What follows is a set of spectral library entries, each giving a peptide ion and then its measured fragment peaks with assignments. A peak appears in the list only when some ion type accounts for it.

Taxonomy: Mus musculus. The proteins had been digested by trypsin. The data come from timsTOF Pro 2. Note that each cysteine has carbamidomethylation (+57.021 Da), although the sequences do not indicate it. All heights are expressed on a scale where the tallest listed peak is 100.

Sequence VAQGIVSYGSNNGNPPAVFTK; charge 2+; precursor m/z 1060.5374
299.172	15 b3
356.191	12 b4
395.227	22 y3
469.273	53 b5
494.294	15 y4
540.346	7 a6
568.344	38 b6
637.366	9 b7-H2O
655.373	10 b7
662.382	10 y6
759.440	100 y7
800.423	16 b8-H2O
801.404	8 b8-NH3
818.438	14 b8
930.495	22 y9
1044.547	7 y10
1051.539	13 precursor-H2O^2+
1302.647	32 y13
1361.643	22 b14
1465.712	8 y14
1552.737	27 y15
1651.804	11 y16
Probability: 99%

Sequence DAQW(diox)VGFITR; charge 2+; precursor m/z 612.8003
276.163	9 y2
315.127	7 b3
347.132	5 internal-QW(diox)
372.225	4 y3-NH3
389.249	17 y3
418.170	5 internal-AQW(diox)
510.763	11 y8-H2O^2+
533.197	13 b4
536.318	17 y4
593.338	100 y5
692.406	48 y6
892.463	3 y7-H2O
893.452	13 y7-NH3
910.476	46 y7
1021.510	14 y8-NH3
1038.539	13 y8
Probability: 90%

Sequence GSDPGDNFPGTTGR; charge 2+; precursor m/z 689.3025
213.085	6 internal-DP
270.107	8 internal-DPG
385.132	11 internal-DPGD
491.254	13 y5
531.219	13 internal-PGDNF
551.261	16 y11-NH3^2+
559.762	70 y11^2+
588.306	100 y6
626.205	12 b7-NH3
680.294	12 precursor-H2O^2+
680.794	12 precursor-NH3^2+
735.378	23 y7
773.286	6 b8-NH3
790.295	12 b8
849.425	16 y8
964.454	11 y9
1021.474	16 y10
1118.524	11 y11
1119.526	12 y11 M+1
Probability: 99%